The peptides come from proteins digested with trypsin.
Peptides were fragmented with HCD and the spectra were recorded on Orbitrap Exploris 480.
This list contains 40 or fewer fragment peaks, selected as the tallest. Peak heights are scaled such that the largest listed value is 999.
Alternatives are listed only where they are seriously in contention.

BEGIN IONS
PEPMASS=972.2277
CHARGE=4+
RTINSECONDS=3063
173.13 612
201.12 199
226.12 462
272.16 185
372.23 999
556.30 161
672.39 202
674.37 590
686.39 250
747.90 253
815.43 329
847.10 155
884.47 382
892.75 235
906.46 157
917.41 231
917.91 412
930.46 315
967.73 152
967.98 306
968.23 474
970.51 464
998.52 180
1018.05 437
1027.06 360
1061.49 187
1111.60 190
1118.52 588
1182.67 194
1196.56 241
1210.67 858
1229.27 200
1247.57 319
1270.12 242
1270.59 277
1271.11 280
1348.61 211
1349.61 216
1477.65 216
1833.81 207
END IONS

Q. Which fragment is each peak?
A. 372.23 = y3, 686.39 = y6, 815.43 = y7, 930.46 = y8, 1061.49 = y9, 1118.52 = y10, 1247.57 = y11, 1348.61 = y12, 1477.65 = y13, 1833.81 = y16, 917.41 = y16++, 1196.56 = y21++, 892.75 = y23+++, 1229.27 = y32+++, 201.12 = b2, 272.16 = b3, 672.39 = b6, 884.47 = b8, 998.52 = b9, 1111.60 = b10, 556.30 = b10++, 1210.67 = b11, 674.37 = b12++, 747.90 = b13++, 906.46 = b16++, 970.51 = b17++, 1027.06 = b18++, 1018.05 = b18-H2O++, 173.13 = a2, 1182.67 = a11, 967.73 = prec-H2O++++, 967.98 = prec-NH3++++, 226.12 = internal PQ, 968.23 = prec-NH3++++ 13C, 1349.61 = y12 13C

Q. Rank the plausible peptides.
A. SIAIMRPN(deam)NLVHFTESKLPQMETEGMDEGKEPQK
Conf.: fairly confident
Other contenders: none